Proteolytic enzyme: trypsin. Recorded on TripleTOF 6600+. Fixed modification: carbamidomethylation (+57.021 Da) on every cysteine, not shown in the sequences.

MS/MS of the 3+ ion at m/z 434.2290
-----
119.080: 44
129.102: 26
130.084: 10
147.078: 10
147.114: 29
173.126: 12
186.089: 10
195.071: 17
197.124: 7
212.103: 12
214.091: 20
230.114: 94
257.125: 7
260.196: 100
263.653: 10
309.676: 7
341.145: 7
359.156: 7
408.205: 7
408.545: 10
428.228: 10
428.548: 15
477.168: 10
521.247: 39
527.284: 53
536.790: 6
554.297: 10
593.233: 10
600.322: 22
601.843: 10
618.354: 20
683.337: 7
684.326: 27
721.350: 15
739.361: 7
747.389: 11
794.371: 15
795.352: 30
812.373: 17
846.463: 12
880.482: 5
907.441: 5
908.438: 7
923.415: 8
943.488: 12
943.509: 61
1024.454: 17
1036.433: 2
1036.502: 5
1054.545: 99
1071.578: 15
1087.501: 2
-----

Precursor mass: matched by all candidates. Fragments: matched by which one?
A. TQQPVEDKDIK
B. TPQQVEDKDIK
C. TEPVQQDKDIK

(A)

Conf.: confident, 99%
Ion assignments: 129.102 = y1-H2O, 130.084 = y1-NH3, 147.114 = y1, 212.103 = b2-H2O, 230.114 = b2, 257.125 = int(QQ), 260.196 = y2, 309.676 = y5^2, 341.145 = b3-NH3, 359.156 = int(DKD), 428.228 = p-H2O^3, 428.548 = p-NH3^3, 521.247 = b9^2, 527.284 = y9-H2O^2, 554.297 = b5, 600.322 = y10^2, 618.354 = y5, 683.337 = b6, 684.326 = int(PVEDKD), 747.389 = y6, 846.463 = y7, 908.438 = b8-H2O, 943.509 = y8, 1024.454 = b9-NH3, 1054.545 = y9-NH3, 1071.578 = y9